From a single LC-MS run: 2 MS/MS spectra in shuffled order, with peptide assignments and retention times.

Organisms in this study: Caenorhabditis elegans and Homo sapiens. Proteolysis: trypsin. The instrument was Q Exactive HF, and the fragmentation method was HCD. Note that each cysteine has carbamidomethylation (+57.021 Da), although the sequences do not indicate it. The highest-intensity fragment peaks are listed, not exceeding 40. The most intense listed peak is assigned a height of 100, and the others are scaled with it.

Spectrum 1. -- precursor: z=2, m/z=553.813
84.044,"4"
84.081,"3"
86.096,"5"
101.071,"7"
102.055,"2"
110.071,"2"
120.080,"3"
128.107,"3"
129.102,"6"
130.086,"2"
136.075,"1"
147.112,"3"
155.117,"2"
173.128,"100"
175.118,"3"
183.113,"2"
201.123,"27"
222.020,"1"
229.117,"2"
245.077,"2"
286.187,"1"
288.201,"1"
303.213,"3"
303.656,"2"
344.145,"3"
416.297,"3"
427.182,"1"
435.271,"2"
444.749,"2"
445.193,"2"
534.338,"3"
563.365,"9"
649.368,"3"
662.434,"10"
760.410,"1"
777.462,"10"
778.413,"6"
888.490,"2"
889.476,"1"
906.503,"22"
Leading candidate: TVEDVFLRK 99%
Assigned peaks: 147.112 -> y1 +K, 303.213 -> y2 +R, 416.297 -> y3 +L, 563.365 -> y4 +F, 662.434 -> y5 +V, 777.462 -> y6 +D, 906.503 -> y7 +E, 201.123 -> b2 +TV, 445.193 -> b4 +ED, 129.102 -> y1-H2O, 130.086 -> y1-NH3, 286.187 -> y2-NH3, 888.490 -> y7-H2O, 889.476 -> y7-NH3, 444.749 -> y7-H2O^2, 183.113 -> b2-H2O, 427.182 -> b4-H2O, 173.128 -> a2, 229.117 -> internal-VE, 245.077 -> internal-ED, 344.145 -> internal-VED, 84.044 -> E-H2O immonium, 84.081 -> K-NH3 immonium, 86.096 -> L/I immonium, 102.055 -> E immonium, 120.080 -> F immonium
Elution time: 49.7 minutes

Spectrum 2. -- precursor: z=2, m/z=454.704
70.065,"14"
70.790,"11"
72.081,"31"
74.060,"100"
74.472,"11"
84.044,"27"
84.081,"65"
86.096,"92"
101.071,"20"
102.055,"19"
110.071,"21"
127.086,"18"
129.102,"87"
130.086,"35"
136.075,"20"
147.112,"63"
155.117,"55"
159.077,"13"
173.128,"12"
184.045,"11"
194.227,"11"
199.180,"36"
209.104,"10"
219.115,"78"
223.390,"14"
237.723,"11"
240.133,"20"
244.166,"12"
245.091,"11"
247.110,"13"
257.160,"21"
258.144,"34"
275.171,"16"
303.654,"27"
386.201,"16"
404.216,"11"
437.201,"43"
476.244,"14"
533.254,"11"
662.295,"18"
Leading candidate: M(+15.99)VEEEQK 99%
Assigned peaks: 147.112 -> y1 +K, 275.171 -> y2 +Q, 404.216 -> y3 +E, 533.254 -> y4 +E, 662.295 -> y5 +E, 247.110 -> b2 +M(+15.99)V, 129.102 -> y1-H2O, 130.086 -> y1-NH3, 257.160 -> y2-H2O, 258.144 -> y2-NH3, 386.201 -> y3-H2O, 219.115 -> a2, 72.081 -> V immonium, 84.044 -> E-H2O immonium, 84.081 -> K-NH3 immonium, 101.071 -> Q immonium, 102.055 -> E immonium
Elution time: 8.4 minutes